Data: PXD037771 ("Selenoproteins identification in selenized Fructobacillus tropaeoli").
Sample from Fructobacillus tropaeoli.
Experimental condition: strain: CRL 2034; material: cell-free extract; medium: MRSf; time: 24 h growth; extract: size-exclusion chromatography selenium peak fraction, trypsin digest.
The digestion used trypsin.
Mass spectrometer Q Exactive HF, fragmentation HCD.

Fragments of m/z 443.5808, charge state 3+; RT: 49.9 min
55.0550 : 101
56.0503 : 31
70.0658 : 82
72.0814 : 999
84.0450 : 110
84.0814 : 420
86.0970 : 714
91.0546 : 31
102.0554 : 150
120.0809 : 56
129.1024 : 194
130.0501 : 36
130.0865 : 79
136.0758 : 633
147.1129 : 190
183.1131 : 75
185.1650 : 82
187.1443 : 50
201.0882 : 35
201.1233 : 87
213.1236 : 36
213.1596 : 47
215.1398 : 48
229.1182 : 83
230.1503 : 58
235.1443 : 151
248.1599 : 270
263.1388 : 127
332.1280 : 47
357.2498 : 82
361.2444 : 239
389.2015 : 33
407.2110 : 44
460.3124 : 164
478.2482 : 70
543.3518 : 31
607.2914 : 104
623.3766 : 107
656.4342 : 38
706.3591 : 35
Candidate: KFMAEVYVLTK 99%
Elemental formula: C63H101N13O16S
Monoisotopic mass: 1327.7210 Da
Share of listed intensity explained: 91%
Bonds covered: 8 of 10
Species: Fructobacillus tropaeoli
Order taken from the database: K1-M3
Peak assignments: 72.0814: imm(V), 84.0450: imm(E-H2O), 84.0814: imm(K-NH3), 86.0970: imm(L/I), 102.0554: imm(E), 120.0809: imm(F), 129.1024: y1-H2O, 130.0865: y1-NH3, 136.0758: imm(Y), 147.1129: y1, 185.1650: int(VL-CO), 187.1443: int(LT-CO), 201.0882: int(AE), 201.1233: int(EV-CO), 213.1596: int(VL), 215.1398: int(LT), 229.1182: int(EV), 230.1503: y2-H2O, 235.1443: int(VY-CO), 248.1599: y2, 263.1388: int(VY), 332.1280: int(MAE), 361.2444: y3, 389.2015: b3-H2O, 407.2110: b3, 460.3124: y4, 478.2482: b4, 607.2914: b5, 623.3766: y5, 706.3591: b6